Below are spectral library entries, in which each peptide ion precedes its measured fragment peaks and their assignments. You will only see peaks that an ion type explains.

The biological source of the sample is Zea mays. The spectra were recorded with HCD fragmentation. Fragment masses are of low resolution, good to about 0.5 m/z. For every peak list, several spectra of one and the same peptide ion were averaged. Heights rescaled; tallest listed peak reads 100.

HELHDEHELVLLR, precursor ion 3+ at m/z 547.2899
• 362.11 : 34 (b3-H2O+)
• 380.11 : 22 (b3+)
• 500.30 : 63 (y4+)
• 687.49 : 39 (y11++)
• 724.31 : 8 (b12-H2O++)
• 742.47 : 100 (y6+)
• 743.37 : 55 (y6+ isotope)
• 751.90 : 21 (y12++)
• 761.23 : 37 (b6+)
• 1123.48 : 27 (y9+)
Posterior probability: 99%

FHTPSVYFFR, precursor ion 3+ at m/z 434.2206
• 175.14 : 41 (y1+)
• 257.19 : 6 (a2+)
• 305.21 : 27 (y2-NH3+)
• 322.26 : 43 (y2+)
• 452.29 : 10 (y3-NH3+)
• 469.33 : 100 (y3+)
• 651.41 : 24 (b6-H2O+)
• 669.40 : 4 (b6+)
• 670.44 : 2 (b6+ isotope)
• 731.50 : 7 (y5+)
• 732.47 : 2 (y5+ isotope)
Posterior probability: 99%

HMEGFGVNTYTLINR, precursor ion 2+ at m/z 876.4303
• 398.25 : 15 (b3+)
• 758.41 : 14 (b7+)
• 779.60 : 16 (y6+)
• 880.58 : 16 (y7+)
• 994.63 : 41 (y8+)
• 1150.70 : 57 (y10+)
• 1151.68 : 26 (y10+ isotope)
• 1297.81 : 23 (y11+)
• 1298.82 : 10 (y11+ isotope)
• 1354.79 : 71 (y12+)
• 1355.80 : 34 (y12+ isotope)
• 1466.88 : 13 (y13-NH3+)
• 1483.83 : 100 (y13+)
• 1614.91 : 39 (y14+)
• 1615.95 : 28 (y14+ isotope)
Posterior probability: 99%

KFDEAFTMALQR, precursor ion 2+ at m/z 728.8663
• 175.19 : 29 (y1+)
• 258.25 : 21 (b2-H2O+)
• 276.24 : 21 (b2+)
• 286.18 : 15 (y2-NH3+)
• 373.33 : 13 (b3-H2O+)
• 391.22 : 24 (b3+)
• 399.36 : 11 (y3-NH3+)
• 416.32 : 14 (y3+)
• 487.42 : 20 (y4+)
• 563.34 : 71 (a5+)
• 618.42 : 24 (y5+)
• 719.52 : 66 (y6+)
• 720.54 : 33 (y6+ isotope)
• 866.56 : 78 (y7+)
• 867.54 : 27 (y7+ isotope)
• 937.58 : 70 (y8+)
• 938.59 : 24 (y8+ isotope)
• 1066.63 : 56 (y9+)
• 1067.64 : 22 (y9+ isotope)
• 1181.64 : 100 (y10+)
• 1182.64 : 45 (y10+ isotope)
• 1328.72 : 79 (y11+)
• 1329.70 : 44 (y11+ isotope)
Posterior probability: 99%